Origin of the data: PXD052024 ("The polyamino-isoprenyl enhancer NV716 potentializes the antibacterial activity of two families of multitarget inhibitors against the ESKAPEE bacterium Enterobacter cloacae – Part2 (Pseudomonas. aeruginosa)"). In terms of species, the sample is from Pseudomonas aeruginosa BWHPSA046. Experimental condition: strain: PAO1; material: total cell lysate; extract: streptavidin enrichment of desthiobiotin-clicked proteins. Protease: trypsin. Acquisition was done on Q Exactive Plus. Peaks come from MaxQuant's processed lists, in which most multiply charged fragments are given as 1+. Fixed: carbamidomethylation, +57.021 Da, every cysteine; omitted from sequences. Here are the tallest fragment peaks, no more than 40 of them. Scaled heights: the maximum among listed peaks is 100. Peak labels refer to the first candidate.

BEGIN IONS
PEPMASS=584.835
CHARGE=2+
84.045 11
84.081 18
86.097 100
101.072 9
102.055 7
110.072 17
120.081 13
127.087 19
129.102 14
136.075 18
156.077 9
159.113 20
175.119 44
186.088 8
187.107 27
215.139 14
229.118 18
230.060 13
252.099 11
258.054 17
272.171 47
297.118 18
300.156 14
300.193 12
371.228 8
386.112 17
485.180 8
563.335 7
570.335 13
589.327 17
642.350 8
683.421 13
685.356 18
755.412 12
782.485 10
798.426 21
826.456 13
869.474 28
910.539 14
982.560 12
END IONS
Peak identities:
y1+	175.12
y5+	685.36
y7+	869.47
y8+	982.56
b2+	187.11
b3+	300.19
b4+	371.23
a2+	159.11
imm(L/I)	86.10
imm(H)	110.07
Peptide: SVIAIMK[Carbamyl]AHR - 0.85; else something else - 0.15
Share of listed intensity explained: 40%
Backbone bonds with an ion: 5 of 9
Protein's organism: Pseudomonas aeruginosa